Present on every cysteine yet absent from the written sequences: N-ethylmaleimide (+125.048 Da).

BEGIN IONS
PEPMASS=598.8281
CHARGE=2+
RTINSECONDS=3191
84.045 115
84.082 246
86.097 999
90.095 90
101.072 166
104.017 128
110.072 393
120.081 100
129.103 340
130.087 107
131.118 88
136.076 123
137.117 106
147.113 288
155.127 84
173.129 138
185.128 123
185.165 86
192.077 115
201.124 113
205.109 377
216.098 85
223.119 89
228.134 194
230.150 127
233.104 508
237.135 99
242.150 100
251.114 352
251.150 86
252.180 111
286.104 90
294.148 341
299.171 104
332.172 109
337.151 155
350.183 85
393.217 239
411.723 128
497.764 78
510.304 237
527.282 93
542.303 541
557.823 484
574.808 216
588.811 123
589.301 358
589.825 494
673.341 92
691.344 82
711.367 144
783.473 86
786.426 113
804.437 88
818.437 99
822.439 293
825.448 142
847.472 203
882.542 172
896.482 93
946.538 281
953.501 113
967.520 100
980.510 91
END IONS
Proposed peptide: (ac)-AHVNNLIVM(ox)K, more likely than not, 75%; else something unlisted, less likely, 25%
Neutral mass: 1195.642 Da
Annotated peaks: 86.097 is imm. L/I; 542.303 is y(9)²⁺; 233.104 is b(2)-H2O; 589.825 is p-H2O²⁺; 110.072 is imm. H; 251.114 is b(2); 294.148 is y(2); 129.103 is y(1)-H2O; 147.113 is y(1); 946.538 is y(8); 84.082 is imm. K-NH3; 393.217 is y(3); 510.304 is y(9)-CH4SO²⁺; 847.472 is y(7); 228.134 is internal NL; 882.542 is y(8)-CH4SO; 230.150 is y(2)-CH4SO; 786.426 is b(7)-H2O; 332.172 is b(3)-H2O; 130.087 is y(1)-NH3; 237.135 is internal HV; 673.341 is b(6)-H2O; 223.119 is a(2); 804.437 is b(7); 783.473 is y(7)-CH4SO; 350.183 is b(3)

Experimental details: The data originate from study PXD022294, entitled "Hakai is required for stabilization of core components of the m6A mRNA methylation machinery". In terms of species, the sample is from Drosophila melanogaster. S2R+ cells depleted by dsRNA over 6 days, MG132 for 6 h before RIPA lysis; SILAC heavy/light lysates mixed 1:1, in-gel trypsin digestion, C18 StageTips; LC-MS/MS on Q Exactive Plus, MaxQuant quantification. Conditions of this sample: strain: S2R+; material: cells; silac mix: Hakai knockdown (heavy) vs lacZ control knockdown (light), forward. enzyme=trypsin. The measurements used Q Exactive Plus as the mass spectrometer and HCD for fragmentation.